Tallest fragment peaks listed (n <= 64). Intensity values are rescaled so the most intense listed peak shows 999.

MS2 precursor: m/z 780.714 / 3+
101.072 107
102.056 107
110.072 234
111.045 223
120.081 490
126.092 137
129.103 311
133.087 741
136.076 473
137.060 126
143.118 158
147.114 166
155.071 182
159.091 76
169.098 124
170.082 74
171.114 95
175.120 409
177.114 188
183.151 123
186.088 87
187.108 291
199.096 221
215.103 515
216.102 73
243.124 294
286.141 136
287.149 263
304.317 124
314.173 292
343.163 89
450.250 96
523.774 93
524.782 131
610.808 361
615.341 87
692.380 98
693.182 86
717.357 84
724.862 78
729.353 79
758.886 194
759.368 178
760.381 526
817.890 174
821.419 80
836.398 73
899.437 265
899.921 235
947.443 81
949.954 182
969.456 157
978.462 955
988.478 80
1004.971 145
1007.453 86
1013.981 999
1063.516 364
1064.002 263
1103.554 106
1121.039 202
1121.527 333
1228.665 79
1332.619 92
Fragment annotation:
m/z 175.120: y1+ +R
m/z 450.250: y3+ +FQ
m/z 692.380: y5+ +LE
m/z 821.419: y6+ +E
m/z 610.808: y9++ +RNE
m/z 724.862: y11++ +LD
m/z 817.890: y13++ +DA
m/z 899.437: y14++ +Y
m/z 949.954: y15++ +T
m/z 978.462: y16++ +G
m/z 1013.981: y17++ +A
m/z 1063.516: y18++ +V
m/z 1121.039: y19++ +D
m/z 215.103: b2+ +VD
m/z 314.173: b3+ +V
m/z 969.456: y16-H2O++
m/z 1004.971: y17-H2O++
m/z 187.108: a2+
m/z 143.118: internal VA-CO
m/z 171.114: internal VA
m/z 286.141: internal DVA
m/z 343.163: internal DVAG
m/z 101.072: Imm-Q
m/z 102.056: Imm-E
m/z 120.081: Imm-F
m/z 136.076: Imm-Y
m/z 1064.002: y18++ isotope
m/z 1121.527: y19++ isotope
Best candidate: VDVAGTYDALDRNEELEFQR (confidence 0.99)
Theoretical neutral mass: 2339.1030 Da | Order taken from the database: D8-A9, L10-D11, R12-E14, L16-E17, F18-Q19

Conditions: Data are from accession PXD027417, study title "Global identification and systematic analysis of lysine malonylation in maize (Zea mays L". The origin of the sample is Zea mays. Conditions of this sample: strain: Qingnong-11; material: young leaves; time: four-leaf stage; setting: greenhouse, 25 °C; extract: anti-malonyllysine antibody enrichment of tryptic peptides. The enzyme used for digestion was trypsin. MS/MS on Q Exactive Plus, fragmentation by HCD.